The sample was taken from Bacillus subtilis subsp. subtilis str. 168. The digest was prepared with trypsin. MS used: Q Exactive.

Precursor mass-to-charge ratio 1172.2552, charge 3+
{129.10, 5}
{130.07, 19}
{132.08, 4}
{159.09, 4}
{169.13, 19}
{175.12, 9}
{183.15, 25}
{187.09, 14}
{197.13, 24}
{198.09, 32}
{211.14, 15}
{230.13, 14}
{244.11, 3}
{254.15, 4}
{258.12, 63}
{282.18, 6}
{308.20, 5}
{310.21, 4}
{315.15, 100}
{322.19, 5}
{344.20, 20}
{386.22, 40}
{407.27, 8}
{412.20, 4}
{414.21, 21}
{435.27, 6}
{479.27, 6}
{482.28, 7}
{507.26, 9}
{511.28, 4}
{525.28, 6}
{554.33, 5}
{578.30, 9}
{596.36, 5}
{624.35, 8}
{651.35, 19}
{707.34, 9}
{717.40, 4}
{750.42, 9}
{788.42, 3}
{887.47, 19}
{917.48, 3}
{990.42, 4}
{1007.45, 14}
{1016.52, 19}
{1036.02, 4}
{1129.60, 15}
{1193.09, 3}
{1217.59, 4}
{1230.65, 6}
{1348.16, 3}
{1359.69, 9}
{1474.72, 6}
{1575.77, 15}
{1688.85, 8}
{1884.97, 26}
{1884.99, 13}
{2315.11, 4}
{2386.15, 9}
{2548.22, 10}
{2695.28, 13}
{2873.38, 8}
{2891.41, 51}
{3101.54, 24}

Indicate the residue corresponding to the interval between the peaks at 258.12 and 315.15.
The separation is 57.03, consistent with glycine (G) at residue mass 57.02.

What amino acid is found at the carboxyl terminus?
R, arginine.

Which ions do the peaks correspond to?
mz,ion
175.12,y1 +R
322.19,y2 +F
435.27,y3 +L
651.35,y5 +SE
750.42,y6 +V
887.47,y7 +H
1016.52,y8 +E
1129.60,y9 +I
1230.65,y10 +T
1359.69,y11 +E
1474.72,y12 +D
1575.77,y13 +T
1688.85,y14 +I
1884.97,y16 +PV
1036.02,y18^2 +GE
1193.09,y21^2 +AEN
2548.22,y22 +Y
2695.28,y23 +F
1348.16,y23^2
2891.41,y25 +PV
3101.54,y27 +PI
258.12,b2 +AW
315.15,b3 +G
414.21,b4 +V
624.35,b6 +PI
2386.15,b22
2873.38,y25-18
230.13,a2
386.22,a4
596.36,a6
169.13,internal VP-28
183.15,internal PI-28
197.13,internal VP
211.14,internal PI
254.15,internal GVP
308.20,internal PIP
310.21,internal VPI
344.20,internal PVF
407.27,internal VPIP
507.26,internal PVFY
554.33,internal PIPVF
578.30,internal PVFYA
707.34,internal PVFYAE
717.40,internal PIPVFY
159.09,Imm-W

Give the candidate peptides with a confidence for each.
#1 AWGVPIPVFYAENGEPVITDETIEHVSELFR 99%

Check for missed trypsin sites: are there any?
No missed sites.

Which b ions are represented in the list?
b2, b3, b4, b6 and b22.

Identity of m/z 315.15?
The annotation at m/z 315.15 is b3, which stands for the first 3 residues (AWG), charge 1+.